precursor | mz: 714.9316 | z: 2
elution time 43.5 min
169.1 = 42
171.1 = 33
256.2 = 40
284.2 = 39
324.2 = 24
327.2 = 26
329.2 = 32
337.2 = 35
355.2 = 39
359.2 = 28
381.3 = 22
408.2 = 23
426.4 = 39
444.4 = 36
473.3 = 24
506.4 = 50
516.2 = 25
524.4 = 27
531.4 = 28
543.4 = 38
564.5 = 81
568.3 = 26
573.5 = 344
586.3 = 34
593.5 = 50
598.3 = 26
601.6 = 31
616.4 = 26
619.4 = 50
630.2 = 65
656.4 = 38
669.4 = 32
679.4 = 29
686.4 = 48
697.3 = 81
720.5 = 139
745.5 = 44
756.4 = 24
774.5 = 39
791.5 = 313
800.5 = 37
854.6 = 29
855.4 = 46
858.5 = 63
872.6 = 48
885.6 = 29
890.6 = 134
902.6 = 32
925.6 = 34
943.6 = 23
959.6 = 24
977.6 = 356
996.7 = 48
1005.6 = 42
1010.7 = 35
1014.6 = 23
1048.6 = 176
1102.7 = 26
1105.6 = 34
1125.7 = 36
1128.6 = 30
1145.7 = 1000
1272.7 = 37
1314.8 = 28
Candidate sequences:
#1 GIIPASVATLFAIR (99%)
Modified residues: none | Elemental formula: C67H113N17O17 | Explained intensity: 65% | Precursor neutral mass: 1427.849 Da | Stretches of unproven order: G1-I2, A12-R14
Assigned peaks: 1145.7 y(11) | 977.6 y(9) | 573.5 y(11) 2+ | 791.5 y(7) | 1048.6 y(10) | 720.5 y(6) | 890.6 y(8) | 564.5 y(11)-H2O 2+ | 506.4 y(4) | 619.4 y(5) | 872.6 y(8)-H2O | 256.2 a(3) | 284.2 b(3) | 774.5 y(7)-NH3 | 171.1 b(2) | 1128.6 y(11)-NH3 | 359.2 y(3) | 959.6 y(9)-H2O | 381.3 b(4)

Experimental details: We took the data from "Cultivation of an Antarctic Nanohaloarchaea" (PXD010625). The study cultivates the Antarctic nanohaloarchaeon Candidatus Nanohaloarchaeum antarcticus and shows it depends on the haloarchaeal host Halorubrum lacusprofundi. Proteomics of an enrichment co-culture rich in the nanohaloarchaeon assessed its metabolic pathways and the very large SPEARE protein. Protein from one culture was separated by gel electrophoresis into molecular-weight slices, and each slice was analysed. The proteins were cleaved with trypsin. Spectrometer: Orbitrap Fusion Lumos. Fragment tolerance: 0.5 m/z.